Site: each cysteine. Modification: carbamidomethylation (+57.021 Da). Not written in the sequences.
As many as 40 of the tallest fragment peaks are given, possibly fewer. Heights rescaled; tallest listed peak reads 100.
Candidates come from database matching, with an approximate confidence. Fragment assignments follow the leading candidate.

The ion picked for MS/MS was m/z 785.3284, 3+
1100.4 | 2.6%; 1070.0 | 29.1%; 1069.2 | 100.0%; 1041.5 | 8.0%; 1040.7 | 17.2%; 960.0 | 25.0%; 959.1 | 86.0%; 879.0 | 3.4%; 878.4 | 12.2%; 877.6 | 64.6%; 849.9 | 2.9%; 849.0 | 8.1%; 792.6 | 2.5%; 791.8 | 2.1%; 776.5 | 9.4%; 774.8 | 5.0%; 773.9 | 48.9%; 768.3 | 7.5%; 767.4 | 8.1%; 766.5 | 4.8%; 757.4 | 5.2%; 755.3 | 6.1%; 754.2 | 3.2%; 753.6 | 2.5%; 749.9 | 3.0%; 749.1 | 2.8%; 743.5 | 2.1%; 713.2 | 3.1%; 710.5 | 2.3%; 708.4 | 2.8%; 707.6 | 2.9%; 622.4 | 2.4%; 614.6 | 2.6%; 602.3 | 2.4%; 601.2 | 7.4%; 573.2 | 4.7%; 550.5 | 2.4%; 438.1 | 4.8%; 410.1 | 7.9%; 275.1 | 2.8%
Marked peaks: 1100.4 [y8] | 743.5 [y11++ +AWQ] | 791.8 [y12++ +P] | 849.0 [y13++ +N] | 877.6 [y14++ +G] | 959.1 [y15++ +Y] | 1040.7 [y16++ +Y] | 1069.2 [y17++ +G] | 275.1 [b3 +GCG] | 438.1 [b4 +Y] | 601.2 [b5 +Y] | 754.2 [b7-H2O] | 755.3 [b7-NH3] | 573.2 [a5] | 602.3 [b5 iso1]
Top hit: GCGYYGNPAWQGFCSKCWR, very strong, 99%
Modifications: only the fixed ones | Calculated monoisotopic mass: 2352.9615 Da | Mass error: +0.8 ppm | Share of listed intensity explained: 60% | Cleavages seen: 8 of 18 | Observed mass: 2352.963 Da

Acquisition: Sample details: run type: standard; material: synthetic tryptic peptide pool. The fragmentation method was CID, and the measurements were made on Orbitrap Fusion ETD. Fragment tolerance: 0.5 m/z. Source: synthetic peptides.